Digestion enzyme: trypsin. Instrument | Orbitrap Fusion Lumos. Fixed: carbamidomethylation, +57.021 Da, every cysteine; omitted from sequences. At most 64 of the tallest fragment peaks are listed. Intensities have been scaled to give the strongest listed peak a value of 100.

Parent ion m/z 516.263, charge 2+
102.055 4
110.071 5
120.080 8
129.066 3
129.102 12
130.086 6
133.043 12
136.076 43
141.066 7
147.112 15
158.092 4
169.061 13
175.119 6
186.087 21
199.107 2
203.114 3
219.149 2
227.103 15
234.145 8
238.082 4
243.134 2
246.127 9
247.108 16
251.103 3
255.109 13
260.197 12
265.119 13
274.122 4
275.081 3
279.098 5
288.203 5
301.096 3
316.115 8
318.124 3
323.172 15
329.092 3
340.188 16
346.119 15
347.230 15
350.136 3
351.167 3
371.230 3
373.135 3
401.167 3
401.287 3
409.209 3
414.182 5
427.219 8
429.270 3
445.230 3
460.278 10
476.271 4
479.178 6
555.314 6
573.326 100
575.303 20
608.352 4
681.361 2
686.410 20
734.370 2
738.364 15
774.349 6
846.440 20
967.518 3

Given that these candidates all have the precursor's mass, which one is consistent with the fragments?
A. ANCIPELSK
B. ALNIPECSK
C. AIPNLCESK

ANCIPELSK, option A.

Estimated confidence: 0.99
Marked peaks:
imm E: 102.055
y1-H2O: 129.102
y1-NH3: 130.086
imm C(cam): 133.043
y1: 147.112
a2: 158.092
b2-NH3: 169.061
b2: 186.087
PE-CO internal: 199.107
PE internal: 227.103
y2: 234.145
EL internal: 243.134
CI-CO internal: 246.127
CI internal: 274.122
NC internal: 275.081
a3: 318.124
b3-NH3: 329.092
IPE internal: 340.188
b3: 346.119
y3: 347.230
PELS internal: 427.219
y4: 476.271
y5-H2O: 555.314
y5: 573.326
y6: 686.410
y7: 846.440